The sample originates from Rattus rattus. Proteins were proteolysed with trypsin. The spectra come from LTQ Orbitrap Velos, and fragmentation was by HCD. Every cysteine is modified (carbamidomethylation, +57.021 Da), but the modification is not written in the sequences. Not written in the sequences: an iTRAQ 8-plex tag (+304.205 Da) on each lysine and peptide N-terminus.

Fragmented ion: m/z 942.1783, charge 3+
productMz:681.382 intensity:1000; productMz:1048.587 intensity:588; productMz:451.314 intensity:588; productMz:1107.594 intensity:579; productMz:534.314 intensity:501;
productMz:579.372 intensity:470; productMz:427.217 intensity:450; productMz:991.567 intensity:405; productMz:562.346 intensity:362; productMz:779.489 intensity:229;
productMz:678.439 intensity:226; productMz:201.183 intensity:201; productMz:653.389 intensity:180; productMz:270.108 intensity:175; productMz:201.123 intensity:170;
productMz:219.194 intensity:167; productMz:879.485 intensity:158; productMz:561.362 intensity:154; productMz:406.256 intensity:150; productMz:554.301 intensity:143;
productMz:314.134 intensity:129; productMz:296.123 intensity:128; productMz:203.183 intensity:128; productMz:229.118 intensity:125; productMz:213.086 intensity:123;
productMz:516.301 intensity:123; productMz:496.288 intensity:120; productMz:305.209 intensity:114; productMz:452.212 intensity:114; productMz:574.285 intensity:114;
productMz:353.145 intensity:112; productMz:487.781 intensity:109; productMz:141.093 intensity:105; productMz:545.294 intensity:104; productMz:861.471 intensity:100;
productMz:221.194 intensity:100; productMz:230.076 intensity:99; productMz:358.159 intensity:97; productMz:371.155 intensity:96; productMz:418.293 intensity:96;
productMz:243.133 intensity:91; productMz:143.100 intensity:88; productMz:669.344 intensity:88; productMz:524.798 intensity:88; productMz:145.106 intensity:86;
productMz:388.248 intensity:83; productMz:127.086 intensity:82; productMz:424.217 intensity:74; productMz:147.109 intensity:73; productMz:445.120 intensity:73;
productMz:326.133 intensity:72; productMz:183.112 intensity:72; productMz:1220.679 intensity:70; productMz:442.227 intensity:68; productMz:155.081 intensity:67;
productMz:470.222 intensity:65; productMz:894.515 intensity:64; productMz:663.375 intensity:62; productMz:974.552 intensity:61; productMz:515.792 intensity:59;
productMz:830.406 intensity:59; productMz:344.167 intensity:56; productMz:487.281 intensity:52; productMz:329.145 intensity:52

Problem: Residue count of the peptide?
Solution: 21 amino acid residues.

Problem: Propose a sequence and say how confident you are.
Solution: TQFPTLDIEVDGGVGPDTVQK - 99%

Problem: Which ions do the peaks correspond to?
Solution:
- y1, 451.314
- y2, 579.372
- y3, 678.439
- y4, 779.489
- y5, 894.515
- y6, 991.567
- y6++, 496.288
- y7, 1048.587
- y7++, 524.798
- b1, 406.256
- b2, 534.314
- b3, 681.382
- b5, 879.485
- b7, 1107.594
- b8, 1220.679
- y2-H2O, 561.362
- y2-NH3, 562.346
- y6-H2O++, 487.281
- y6-NH3++, 487.781
- y7-H2O++, 515.792
- b2-H2O, 516.301
- b3-H2O, 663.375
- b5-H2O, 861.471
- b6-H2O, 974.552
- a3, 653.389
- internal GP-CO, 127.086
- internal GP, 155.081
- internal TV-H2O, 183.112
- internal TV, 201.123
- internal PD, 213.086
- internal LD, 229.118
- internal DGG, 230.076
- internal IE, 243.133
- internal GPD, 270.108
- internal PDT-H2O, 296.123
- internal PDT, 314.134
- internal VDGG, 329.145
- internal DIE, 358.159
- internal GPDT, 371.155
- internal PTLD, 427.217
- internal PTLDIE, 669.344
- whole tag, 305.209

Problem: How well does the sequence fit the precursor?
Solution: We calculate m/z 942.1778, so the error is +0.5 ppm.

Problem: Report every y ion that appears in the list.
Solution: y1, y2, y3, y4, y5, y6 and y7.

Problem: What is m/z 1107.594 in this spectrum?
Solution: The signal at m/z 1107.594 is annotated b7: the first 7 residues (TQFPTLD), charge 1+.

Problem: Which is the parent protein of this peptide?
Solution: Ribulose-phosphate 3-epimerase (Rpe, A0A8I6GEB4, Rattus norvegicus), residues 196 to 216.